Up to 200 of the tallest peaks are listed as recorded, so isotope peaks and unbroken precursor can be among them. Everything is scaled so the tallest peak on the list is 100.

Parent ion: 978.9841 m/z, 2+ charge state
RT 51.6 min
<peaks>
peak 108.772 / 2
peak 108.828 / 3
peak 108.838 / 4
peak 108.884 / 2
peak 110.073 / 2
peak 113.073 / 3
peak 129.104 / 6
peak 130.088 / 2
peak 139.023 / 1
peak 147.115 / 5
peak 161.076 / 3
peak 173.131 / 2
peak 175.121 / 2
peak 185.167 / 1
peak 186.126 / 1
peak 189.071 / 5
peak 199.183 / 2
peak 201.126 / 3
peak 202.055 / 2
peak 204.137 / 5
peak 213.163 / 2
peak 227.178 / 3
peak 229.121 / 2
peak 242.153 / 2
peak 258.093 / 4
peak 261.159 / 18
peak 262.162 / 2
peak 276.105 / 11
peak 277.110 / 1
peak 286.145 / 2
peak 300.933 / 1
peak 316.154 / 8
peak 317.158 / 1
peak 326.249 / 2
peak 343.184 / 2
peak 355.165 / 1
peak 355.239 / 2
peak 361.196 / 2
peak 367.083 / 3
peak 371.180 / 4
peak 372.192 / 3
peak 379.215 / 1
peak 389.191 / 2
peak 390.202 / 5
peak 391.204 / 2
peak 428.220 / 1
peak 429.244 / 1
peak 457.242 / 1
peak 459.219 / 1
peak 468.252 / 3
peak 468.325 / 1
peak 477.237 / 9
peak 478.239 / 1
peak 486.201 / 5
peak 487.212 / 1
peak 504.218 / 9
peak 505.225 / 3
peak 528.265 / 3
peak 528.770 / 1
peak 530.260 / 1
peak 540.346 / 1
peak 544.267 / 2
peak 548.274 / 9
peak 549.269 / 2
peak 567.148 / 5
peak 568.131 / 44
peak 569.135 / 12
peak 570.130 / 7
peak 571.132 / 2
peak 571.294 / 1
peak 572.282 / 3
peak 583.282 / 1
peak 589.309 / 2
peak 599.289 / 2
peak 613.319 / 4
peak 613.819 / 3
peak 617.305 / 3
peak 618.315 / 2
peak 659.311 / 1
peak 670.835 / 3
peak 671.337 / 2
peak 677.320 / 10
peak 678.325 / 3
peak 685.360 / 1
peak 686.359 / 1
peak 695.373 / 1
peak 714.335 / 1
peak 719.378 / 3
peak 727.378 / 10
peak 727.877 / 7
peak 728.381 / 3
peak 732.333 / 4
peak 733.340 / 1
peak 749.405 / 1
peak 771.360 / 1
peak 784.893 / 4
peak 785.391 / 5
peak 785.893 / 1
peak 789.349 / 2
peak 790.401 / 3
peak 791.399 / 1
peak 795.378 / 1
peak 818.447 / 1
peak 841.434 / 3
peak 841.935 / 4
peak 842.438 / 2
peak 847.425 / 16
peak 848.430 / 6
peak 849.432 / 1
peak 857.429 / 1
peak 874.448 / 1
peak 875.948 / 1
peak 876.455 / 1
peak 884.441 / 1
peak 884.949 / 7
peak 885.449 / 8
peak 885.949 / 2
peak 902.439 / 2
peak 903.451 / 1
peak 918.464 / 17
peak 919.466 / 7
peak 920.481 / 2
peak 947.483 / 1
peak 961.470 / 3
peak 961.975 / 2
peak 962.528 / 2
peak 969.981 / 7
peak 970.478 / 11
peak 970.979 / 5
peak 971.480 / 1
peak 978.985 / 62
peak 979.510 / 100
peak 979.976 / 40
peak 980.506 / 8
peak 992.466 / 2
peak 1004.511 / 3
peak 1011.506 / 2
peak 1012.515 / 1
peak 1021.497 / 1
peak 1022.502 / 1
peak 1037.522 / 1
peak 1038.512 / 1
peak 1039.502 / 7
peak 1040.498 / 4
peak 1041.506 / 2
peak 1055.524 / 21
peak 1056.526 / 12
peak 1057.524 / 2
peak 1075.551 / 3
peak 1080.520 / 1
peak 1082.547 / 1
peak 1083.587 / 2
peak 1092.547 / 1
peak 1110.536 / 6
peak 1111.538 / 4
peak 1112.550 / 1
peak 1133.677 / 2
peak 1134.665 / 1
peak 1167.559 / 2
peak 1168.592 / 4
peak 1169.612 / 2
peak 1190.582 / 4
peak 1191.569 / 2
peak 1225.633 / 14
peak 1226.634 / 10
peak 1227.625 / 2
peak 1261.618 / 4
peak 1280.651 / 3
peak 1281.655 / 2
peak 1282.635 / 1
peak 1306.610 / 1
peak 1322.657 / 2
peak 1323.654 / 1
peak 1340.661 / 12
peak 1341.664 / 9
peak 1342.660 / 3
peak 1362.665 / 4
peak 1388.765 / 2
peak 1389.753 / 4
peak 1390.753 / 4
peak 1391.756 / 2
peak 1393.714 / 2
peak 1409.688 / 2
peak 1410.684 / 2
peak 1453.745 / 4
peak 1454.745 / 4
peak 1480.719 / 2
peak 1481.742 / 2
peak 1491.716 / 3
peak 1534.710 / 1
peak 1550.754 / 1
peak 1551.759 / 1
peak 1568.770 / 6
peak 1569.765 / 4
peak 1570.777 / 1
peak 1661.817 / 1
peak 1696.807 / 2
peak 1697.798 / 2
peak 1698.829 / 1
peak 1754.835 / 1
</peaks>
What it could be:
  GMSLDIDGLHAGIEASEGGK 70%
  GMSLDLDGLHAGIEASEGGK 25%
The sequence fits with Ile and with Leu.
Marked peaks for the first candidate:
110.07,imm(H)
129.10,y1-18
130.09,y1-17
147.12,y1
161.08,a2
173.13,int(SL-28)
186.13,y2-18
189.07,b2
201.13,int(SL)
204.14,y2
229.12,int(LD)
242.15,int(AGI)
258.09,b3-18
261.16,y3
262.16,y3 M+1
276.11,b3
277.11,b3 M+1
286.15,int(IDG)
316.15,int(SLD)
317.16,int(SLD) M+1
361.20,a4
371.18,b4-18
372.19,y4-18
379.22,int(GLHA)
389.19,b4
390.20,y4
391.20,y4 M+1
477.24,y5
478.24,y5 M+1
504.22,b5
505.23,b5 M+1
528.27,y11^2
528.77,y11^2 M+1
530.26,y6-18
548.27,y6
589.31,a6
599.29,b6-18
613.32,y13^2
613.82,y13^2 M+1
617.31,b6
659.31,y7-18
670.84,y14^2
671.34,y14^2 M+1
677.32,y7
678.33,y7 M+1
727.38,y15^2
727.88,y15^2 M+1
728.38,y15^2 M+2
732.33,b7
733.34,b7 M+1
784.89,y16^2
785.39,y16^2 M+1
785.89,y16^2 M+2
789.35,b8
790.40,y8
791.40,y8 M+1
841.43,y17^2
841.94,y17^2 M+1
842.44,y17^2 M+2
847.43,y9
848.43,y9 M+1
849.43,y9 M+2
874.45,a9
875.95,y18-18^2
876.46,y18-18^2 M+1
884.95,y18^2
885.45,y18^2 M+1
885.95,y18^2 M+2
902.44,b9
918.46,y10
919.47,y10 M+1
969.98,prec-18^2
970.48,prec-17^2
970.98,prec-17^2 M+1
971.48,prec-17^2 M+2
978.99,prec^2
1011.51,a10
1012.52,a10 M+1
1021.50,b10-18
1037.52,y11-18
1039.50,b10
1040.50,b10 M+1
1041.51,b10 M+2
1055.52,y11
1056.53,y11 M+1
1057.52,y11 M+2
1082.55,a11
1110.54,b11
1111.54,b11 M+1
1112.55,b11 M+2
1167.56,b12
1225.63,y13
1226.63,y13 M+1
1280.65,b13
1281.66,b13 M+1
1322.66,y14-18
1323.65,y14-18 M+1
1340.66,y14
1341.66,y14 M+1
1342.66,y14 M+2
1409.69,b14
1410.68,b14 M+1
1453.75,y15
1454.75,y15 M+1
1480.72,b15
1550.75,y16-18
1551.76,y16-18 M+1
1568.77,y16
1569.77,y16 M+1
1570.78,y16 M+2
1696.81,b17
1697.80,b17 M+1

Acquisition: Sample details: material: bacterial cells; medium: meat simulation medium; time: exponential growth phase. Protein digestion was performed with trypsin. MS instrument: Q Exactive HF-X | fragmentation: HCD.